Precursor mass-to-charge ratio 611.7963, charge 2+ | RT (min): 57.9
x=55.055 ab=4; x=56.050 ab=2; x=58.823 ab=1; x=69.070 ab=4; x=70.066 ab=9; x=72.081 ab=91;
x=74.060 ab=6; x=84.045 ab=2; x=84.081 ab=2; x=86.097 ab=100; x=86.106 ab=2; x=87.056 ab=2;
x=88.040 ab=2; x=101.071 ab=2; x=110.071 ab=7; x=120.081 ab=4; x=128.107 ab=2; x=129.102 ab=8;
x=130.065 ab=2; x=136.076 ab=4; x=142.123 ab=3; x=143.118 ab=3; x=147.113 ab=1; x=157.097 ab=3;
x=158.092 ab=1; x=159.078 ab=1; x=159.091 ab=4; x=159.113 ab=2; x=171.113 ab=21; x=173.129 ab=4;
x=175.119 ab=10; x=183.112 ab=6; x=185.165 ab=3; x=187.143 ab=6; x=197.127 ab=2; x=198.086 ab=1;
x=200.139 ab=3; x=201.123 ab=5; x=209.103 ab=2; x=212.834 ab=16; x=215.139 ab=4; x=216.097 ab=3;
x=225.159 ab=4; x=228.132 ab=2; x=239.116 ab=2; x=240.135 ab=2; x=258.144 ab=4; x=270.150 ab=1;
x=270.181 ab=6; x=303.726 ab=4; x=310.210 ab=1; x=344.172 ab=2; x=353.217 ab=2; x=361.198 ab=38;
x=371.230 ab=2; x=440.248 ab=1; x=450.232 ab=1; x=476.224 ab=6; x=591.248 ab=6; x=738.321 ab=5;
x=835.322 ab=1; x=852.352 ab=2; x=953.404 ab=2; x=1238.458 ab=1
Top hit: IGVTNFDDWR
Probability: 99%
PTMs: none
Elemental formula: C55H79N15O17
Calculated mass: 1221.5778 Da
Mass error: +0.2 ppm
Cleavages seen: 8 of 9
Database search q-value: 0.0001
Protein match: Uncharacterized protein (FTRO_0060020, A0A3F3H242)
Protein's organism: Fructobacillus tropaeoli
Measured neutral mass: 1221.578 Da
Order not shown by the fragments: I1-G2
Matched peaks:
m/z 175.119: y1
m/z 361.198: y2
m/z 476.224: y3
m/z 591.248: y4
m/z 738.321: y5
m/z 852.352: y6
m/z 953.404: y7
m/z 171.113: b2
m/z 270.181: b3
m/z 371.230: b4
m/z 158.092: y1-NH3
m/z 344.172: y2-NH3
m/z 353.217: b4-H2O
m/z 143.118: a2
m/z 129.102: internal GV-CO
m/z 157.097: internal GV
m/z 173.129: internal VT-CO
m/z 183.112: internal VT-H2O
m/z 198.086: internal TN-H2O
m/z 201.123: internal VT
m/z 216.097: internal TN
m/z 240.135: internal GVT-H2O
m/z 258.144: internal GVT
m/z 72.081: imm V
m/z 74.060: imm T
m/z 86.097: imm L/I
m/z 87.056: imm N
m/z 88.040: imm D
m/z 120.081: imm F
m/z 159.091: imm W

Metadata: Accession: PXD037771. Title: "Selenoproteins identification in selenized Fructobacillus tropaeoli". organism=Fructobacillus tropaeoli. Proteins were subjected to digestion with trypsin. Measured on Q Exactive HF (HCD).